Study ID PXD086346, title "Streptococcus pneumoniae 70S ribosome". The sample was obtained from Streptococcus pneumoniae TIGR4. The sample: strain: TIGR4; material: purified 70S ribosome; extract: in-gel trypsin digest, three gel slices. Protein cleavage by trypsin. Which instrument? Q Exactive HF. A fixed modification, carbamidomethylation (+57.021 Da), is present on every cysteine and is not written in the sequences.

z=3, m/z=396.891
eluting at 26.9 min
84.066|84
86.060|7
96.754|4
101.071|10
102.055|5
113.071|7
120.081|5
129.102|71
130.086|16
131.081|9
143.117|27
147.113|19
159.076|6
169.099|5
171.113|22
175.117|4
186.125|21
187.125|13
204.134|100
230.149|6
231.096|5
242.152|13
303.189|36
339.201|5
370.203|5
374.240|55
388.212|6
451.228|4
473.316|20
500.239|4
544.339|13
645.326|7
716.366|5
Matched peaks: 147.113: y1 +K, 204.134: y2 +G, 374.240: y4 +AV, 473.316: y5 +V, 544.339: y6 +A, 159.076: b2 +GT, 388.212: b4 +KT, 645.326: b6 +EQ, 716.366: b7 +A, 129.102: y1-H2O, 130.086: y1-NH3, 186.125: y2-H2O, 370.203: b4-H2O, 500.239: b5-NH3, 131.081: a2, 143.117: internal AV-CO, 171.113: internal AV, 230.149: internal TK, 231.096: internal TE, 242.152: internal AVA, 101.071: imm. Q, 102.055: imm. E
Candidate: GTKTEQAVAVGK (confident, 99%)
Elemental formula: C50H89N15O18
Theoretical neutral mass: 1187.6510 Da
Cleavages seen: 7 of 11
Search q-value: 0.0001
Organism: Streptococcus pneumoniae
Residues the ladder does not order: G1-T2, K3-T4, E5-Q6, A9-V10